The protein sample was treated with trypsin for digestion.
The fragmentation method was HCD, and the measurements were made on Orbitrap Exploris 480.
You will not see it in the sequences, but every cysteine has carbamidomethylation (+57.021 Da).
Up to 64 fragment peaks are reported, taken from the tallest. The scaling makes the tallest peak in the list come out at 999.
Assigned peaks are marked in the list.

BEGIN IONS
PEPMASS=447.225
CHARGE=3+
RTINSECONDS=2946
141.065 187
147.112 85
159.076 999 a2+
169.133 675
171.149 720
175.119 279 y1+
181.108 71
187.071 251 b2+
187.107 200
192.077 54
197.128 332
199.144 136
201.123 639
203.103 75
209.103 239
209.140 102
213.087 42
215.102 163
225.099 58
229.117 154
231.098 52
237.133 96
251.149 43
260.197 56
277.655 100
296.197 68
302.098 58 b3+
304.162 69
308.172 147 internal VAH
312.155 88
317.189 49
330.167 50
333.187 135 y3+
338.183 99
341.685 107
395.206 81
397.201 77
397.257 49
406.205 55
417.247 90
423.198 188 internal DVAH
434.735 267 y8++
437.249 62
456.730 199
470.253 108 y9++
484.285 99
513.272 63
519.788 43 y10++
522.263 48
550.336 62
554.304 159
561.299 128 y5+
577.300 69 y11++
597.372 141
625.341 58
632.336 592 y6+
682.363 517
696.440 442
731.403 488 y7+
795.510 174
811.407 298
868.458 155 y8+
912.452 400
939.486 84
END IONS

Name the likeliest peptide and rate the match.
* DADVAHVADLSAR (0.99)
Likely interfering peptide: VVDLTEGAHIER, charge 3, m/z 446.91; its peaks: 199.144 (b2+); 304.162 (y2+); 417.247 (y3+); 554.304 (y4+); 625.341 (y5+); 682.363 (y6+); 811.407 (y7+); 912.452 (y8+)